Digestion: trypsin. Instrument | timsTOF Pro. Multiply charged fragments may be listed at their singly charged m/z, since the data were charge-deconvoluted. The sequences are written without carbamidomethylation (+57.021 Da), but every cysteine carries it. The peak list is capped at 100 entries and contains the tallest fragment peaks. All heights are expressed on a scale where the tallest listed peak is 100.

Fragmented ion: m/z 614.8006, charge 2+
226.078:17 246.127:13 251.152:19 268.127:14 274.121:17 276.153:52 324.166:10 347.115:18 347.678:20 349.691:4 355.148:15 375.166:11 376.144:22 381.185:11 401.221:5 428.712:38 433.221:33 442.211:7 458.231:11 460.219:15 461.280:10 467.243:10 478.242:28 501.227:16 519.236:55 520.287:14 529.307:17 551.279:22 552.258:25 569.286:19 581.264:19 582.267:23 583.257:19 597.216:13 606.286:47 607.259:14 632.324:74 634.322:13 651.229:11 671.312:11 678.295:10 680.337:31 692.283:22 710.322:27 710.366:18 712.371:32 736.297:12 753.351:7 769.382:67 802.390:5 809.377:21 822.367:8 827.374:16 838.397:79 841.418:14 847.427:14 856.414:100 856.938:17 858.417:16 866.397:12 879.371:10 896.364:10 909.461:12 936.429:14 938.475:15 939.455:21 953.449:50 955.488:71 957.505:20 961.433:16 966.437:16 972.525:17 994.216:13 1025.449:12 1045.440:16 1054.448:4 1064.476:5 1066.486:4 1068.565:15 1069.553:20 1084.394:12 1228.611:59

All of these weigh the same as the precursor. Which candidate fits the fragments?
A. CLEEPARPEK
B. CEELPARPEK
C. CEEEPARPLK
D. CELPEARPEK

CLEEPARPEK, option A. b and y ion matches: 7 for A, 5 for B, 1 for C and 5 for D.

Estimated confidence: 90%
Peak labels: 246.127 [a2] | 274.121 [b2] | 276.153 [y2] | 375.166 [a3] | 478.242 [y8^2] | 529.307 [y4] | 606.286 [prec-17^2] | 838.397 [b7-18] | 936.429 [b8-17] | 953.449 [b8] | 955.488 [y8] | 1064.476 [b9-18] | 1068.565 [y9]